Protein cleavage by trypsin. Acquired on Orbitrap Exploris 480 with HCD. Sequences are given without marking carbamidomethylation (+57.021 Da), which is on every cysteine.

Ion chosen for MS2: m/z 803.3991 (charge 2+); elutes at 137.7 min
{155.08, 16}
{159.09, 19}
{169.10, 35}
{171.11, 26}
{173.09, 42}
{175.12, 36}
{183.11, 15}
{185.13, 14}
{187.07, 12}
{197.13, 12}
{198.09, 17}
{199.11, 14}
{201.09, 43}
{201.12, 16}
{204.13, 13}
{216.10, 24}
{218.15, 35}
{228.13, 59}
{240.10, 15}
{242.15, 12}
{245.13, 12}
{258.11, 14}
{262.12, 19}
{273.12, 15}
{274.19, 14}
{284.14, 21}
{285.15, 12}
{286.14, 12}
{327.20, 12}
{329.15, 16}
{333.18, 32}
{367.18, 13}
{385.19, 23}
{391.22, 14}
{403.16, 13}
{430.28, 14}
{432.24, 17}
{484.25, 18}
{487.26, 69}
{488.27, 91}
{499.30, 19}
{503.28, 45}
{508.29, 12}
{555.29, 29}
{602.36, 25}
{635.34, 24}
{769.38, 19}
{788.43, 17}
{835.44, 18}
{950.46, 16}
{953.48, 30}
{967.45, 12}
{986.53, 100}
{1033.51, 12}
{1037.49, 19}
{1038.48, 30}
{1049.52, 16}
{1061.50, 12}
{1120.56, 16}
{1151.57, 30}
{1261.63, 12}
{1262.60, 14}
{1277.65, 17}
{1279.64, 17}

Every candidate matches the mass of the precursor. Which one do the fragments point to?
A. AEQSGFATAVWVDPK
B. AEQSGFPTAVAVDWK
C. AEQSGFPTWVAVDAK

C. b and y ions matched: 4 for A, 5 for B and 9 for C.

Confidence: 99%
Peak assignments:
- 218.15: y2
- 333.18: y3
- 432.24: y4
- 503.28: y5
- 788.43: y7
- 986.53: y9
- 1277.65: y12
- 201.09: b2
- 329.15: b3
- 201.12: y2-17
- 173.09: a2
- 273.12: int(QSG)
- 367.18: int(PTW-18)
- 385.19: int(PTW)
- 484.25: int(PTWV)
- 555.29: int(PTWVA)
- 159.09: imm W